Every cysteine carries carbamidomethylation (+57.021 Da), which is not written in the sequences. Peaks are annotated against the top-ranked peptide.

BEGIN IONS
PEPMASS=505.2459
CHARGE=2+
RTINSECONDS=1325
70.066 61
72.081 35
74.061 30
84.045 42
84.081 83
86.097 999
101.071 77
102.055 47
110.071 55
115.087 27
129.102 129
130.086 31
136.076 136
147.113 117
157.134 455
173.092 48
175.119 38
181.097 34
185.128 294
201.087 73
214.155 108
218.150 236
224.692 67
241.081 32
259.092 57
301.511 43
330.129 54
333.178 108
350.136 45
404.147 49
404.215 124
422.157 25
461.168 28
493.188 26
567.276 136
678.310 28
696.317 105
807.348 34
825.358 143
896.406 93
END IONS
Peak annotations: 147.113 = y1+ | 218.150 = y2+ | 333.178 = y3+ | 404.215 = y4+ | 567.276 = y5+ | 696.317 = y6+ | 825.358 = y7+ | 896.406 = y8+ | 185.128 = b2+ | 129.102 = y1-H2O+ | 130.086 = y1-NH3+ | 678.310 = y6-H2O+ | 807.348 = y7-H2O+ | 157.134 = a2+ | 173.092 = AE-CO internal | 201.087 = AE internal | 241.081 = EE-H2O internal | 259.092 = EE internal | 330.129 = AEE internal | 350.136 = YAD internal | 404.147 = EEY-H2O internal | 422.157 = EEY internal | 84.045 = imm E-H2O | 84.081 = imm K-NH3 | 86.097 = imm L/I | 102.055 = imm E | 136.076 = imm Y
Suggested sequence: LAEEYADAK, probability 99%
PTMs: none
Formula: C44H68N10O17
Monoisotopic mass: 1008.4764 Da
Error: +0.8 ppm
Bonds covered: 8 of 8
Residues the ladder does not order: none

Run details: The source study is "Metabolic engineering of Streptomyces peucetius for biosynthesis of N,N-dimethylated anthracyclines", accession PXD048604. Taxon: Streptomyces peucetius subsp. caesius. The proteins had been digested by trypsin. Data were collected with HCD fragmentation on Q Exactive HF.